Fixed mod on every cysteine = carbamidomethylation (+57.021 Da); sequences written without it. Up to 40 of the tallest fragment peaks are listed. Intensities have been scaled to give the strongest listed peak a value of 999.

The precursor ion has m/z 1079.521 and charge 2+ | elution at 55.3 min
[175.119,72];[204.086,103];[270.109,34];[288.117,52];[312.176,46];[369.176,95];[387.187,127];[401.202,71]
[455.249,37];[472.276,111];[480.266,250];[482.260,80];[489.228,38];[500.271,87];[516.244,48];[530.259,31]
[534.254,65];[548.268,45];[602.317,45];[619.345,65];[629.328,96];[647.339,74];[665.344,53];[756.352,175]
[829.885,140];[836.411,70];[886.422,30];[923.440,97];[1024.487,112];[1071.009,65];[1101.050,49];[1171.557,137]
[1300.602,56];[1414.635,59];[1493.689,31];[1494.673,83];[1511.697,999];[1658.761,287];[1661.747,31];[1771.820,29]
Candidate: VGTEIFPNEFTSGNGQPAHR [99%]
PTMs: none | Calculated mass: 2157.0239 Da | Bond coverage: 13 of 19 | Observed mass: 2157.027 Da | Stretches of unproven order: V1-E4, G13-N14, G15-Q16, P17-A18
Assigned peaks: 175.119: y(1), 270.109: GTE-H2O internal, 288.117: GTE internal, 312.176: y(2), 369.176: b(4)-H2O, 387.187: b(4), 401.202: GTEI internal, 472.276: a(5), 480.266: y(4), 482.260: b(5)-H2O, 500.271: b(5), 619.345: a(6), 629.328: b(6)-H2O, 647.339: b(6), 665.344: y(6), 756.352: y(14)++, 829.885: y(15)++, 836.411: y(8), 886.422: y(16)++, 923.440: y(9), 1024.487: y(10), 1071.009: precursor-NH3++, 1171.557: y(11), 1300.602: y(12), 1414.635: y(13), 1493.689: b(14), 1494.673: y(14)-NH3, 1511.697: y(14), 1658.761: y(15), 1661.747: b(16)-NH3

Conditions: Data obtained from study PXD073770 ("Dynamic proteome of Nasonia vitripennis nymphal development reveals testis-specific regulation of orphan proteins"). The sample was obtained from Nasonia vitripennis. The proteins had been digested by trypsin. Run on Q Exactive HF.